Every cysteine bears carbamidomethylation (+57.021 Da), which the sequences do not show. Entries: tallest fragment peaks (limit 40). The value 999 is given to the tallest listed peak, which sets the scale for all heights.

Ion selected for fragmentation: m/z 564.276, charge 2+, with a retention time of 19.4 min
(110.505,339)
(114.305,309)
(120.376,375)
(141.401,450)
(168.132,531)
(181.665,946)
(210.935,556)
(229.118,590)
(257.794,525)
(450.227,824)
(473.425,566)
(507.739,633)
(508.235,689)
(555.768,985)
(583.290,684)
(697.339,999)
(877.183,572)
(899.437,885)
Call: LDTTNHEAAR, probable, 90%
Formula: C45H74N16O18
Theoretical neutral mass: 1126.5367 Da
Matched intensity: 49%
Protein: Conserved alanine and arginine rich protein (Rv2731, I6XF60)
Residues: 338-347
Taxon: Mycobacterium tuberculosis
Measured neutral mass: 1126.537 Da
Marked peaks: 229.118 [b2], 450.227 [y8++], 507.739 [y9++], 555.768 [parent-NH3++], 583.290 [y5], 697.339 [y6], 899.437 [y8]

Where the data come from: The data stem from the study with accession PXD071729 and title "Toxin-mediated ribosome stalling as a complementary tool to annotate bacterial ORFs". Sample species: Mycobacterium tuberculosis H37Rv. Digestion protease: trypsin. The data come from Orbitrap Eclipse.